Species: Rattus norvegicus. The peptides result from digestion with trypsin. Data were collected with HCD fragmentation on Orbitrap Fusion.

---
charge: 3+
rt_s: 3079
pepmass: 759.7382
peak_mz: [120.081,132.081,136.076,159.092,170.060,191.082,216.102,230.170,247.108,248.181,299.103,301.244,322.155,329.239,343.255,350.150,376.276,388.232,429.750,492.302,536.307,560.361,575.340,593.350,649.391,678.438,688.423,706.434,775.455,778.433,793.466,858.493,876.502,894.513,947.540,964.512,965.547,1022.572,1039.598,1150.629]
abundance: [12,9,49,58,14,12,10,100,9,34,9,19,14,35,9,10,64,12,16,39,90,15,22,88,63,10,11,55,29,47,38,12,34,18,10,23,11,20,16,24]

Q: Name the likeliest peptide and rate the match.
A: (tmt)-VYTLSTAGQYWELC(cam)K(tmt) - 99%

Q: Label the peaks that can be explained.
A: 230.170 tag ion, 536.307 y(2), 593.350 b(3), 376.276 y(1), 649.391 y(3), 159.092 immonium W, 706.434 b(4), 136.076 immonium Y, 778.433 y(4), 492.302 b(2), 793.466 b(5), 329.239 b(1), 876.502 b(6)-H2O, 775.455 b(5)-H2O, 1150.629 b(9), 964.512 y(5), 575.340 b(3)-H2O, 1022.572 b(8), 301.244 a(1), 894.513 b(6), 322.155 int(YW-CO), 965.547 b(7), 688.423 b(4)-H2O, 678.438 a(4), 947.540 b(7)-H2O, 350.150 int(YW)

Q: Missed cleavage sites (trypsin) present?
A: No site was missed.

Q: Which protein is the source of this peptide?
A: Tectonin beta-propeller repeat-containing protein 1 (Tecpr1, Q3ZBA0), residues 15 to 29.

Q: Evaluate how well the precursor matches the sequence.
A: Expected m/z 759.7378; deviation +0.5 ppm.

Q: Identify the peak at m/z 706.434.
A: The peak at m/z 706.434 is assigned to b(4), which represents the first 4 residues (VYTL), charge 1+.